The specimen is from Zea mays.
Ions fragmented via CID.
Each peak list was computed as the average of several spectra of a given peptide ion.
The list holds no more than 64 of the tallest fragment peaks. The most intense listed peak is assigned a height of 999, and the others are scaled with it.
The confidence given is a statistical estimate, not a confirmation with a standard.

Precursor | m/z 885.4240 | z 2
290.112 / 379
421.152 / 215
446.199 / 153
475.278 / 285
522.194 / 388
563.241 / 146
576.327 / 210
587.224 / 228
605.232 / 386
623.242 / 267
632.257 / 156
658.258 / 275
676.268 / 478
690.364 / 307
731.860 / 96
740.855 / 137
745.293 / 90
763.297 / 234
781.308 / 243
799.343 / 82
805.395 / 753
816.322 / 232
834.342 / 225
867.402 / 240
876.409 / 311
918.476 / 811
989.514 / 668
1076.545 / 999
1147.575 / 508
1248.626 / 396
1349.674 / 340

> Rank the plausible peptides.
SAMMTTASALDNTGASIK
Reliability: 99%

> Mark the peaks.
475.278  y5
576.327  y6
690.364  y7
805.395  y8
918.476  y9
989.514  y10
1076.545  y11
1147.575  y12
1248.626  y13
1349.674  y14
740.855  y15(2+)
290.112  b3
421.152  b4
522.194  b5
623.242  b6
781.308  b8
731.860  y15-18(2+)
605.232  b6-18
676.268  b7-18
763.297  b8-18
834.342  b9-18
876.409  precursor-18(2+)